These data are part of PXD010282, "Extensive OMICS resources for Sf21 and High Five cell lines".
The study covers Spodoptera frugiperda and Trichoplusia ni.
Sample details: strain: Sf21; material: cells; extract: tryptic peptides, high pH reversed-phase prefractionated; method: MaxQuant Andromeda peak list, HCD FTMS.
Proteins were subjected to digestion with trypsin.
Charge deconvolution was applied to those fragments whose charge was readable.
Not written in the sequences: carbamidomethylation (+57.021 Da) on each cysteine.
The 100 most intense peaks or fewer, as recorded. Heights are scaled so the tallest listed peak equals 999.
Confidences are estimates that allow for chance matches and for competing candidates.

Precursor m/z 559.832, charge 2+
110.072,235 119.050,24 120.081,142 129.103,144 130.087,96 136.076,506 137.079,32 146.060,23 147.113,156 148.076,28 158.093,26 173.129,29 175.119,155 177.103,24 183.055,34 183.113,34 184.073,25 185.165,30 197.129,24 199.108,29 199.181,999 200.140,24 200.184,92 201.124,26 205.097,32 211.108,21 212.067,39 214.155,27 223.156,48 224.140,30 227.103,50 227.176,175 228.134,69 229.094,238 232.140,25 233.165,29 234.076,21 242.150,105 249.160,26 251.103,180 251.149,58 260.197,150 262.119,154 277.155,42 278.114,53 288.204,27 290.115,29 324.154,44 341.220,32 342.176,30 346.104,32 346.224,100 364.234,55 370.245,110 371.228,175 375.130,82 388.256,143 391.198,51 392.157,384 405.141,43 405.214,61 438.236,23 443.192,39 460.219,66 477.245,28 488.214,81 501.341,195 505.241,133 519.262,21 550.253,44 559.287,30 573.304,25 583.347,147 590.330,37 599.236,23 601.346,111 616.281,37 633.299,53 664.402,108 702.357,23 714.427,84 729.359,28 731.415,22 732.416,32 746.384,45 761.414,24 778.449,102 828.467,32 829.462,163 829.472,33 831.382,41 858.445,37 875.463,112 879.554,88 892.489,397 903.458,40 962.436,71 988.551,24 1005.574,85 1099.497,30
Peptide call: IINNYLQLK
Conf.: high, 99%
Close rivals: nothing close
Monoisotopic mass: 1117.6495 Da
Bonds covered: 8 of 8
Measured neutral mass: 1117.649 Da
What each peak is:
- y1+, 147.11
- y2+, 260.20
- y3+, 388.26
- y4+, 501.34
- y5+, 664.40
- y6+, 778.45
- y7+, 892.49
- y8+, 1005.57
- b2+, 227.18
- b3+, 341.22
- b6+, 731.42
- y1-H2O+, 129.10
- y1-NH3+, 130.09
- y3-H2O+, 370.25
- y3-NH3+, 371.23
- y6-NH3+, 761.41
- y7-NH3+, 875.46
- y8-NH3+, 988.55
- b4-NH3+, 438.24
- a2+, 199.18
- internal IN-CO, 200.14
- internal LQ-CO, 214.16
- internal IN, 228.13
- internal NN, 229.09
- internal LQ, 242.15
- internal YL-CO, 249.16
- internal YL, 277.16
- internal NY, 278.11
- internal INN, 342.18
- internal NYL, 391.20
- internal NNY, 392.16
- internal YLQ, 405.21
- internal INNY, 505.24
- Imm-Y, 136.08
- Imm-Y 13C, 137.08
- a2+ 13C, 200.18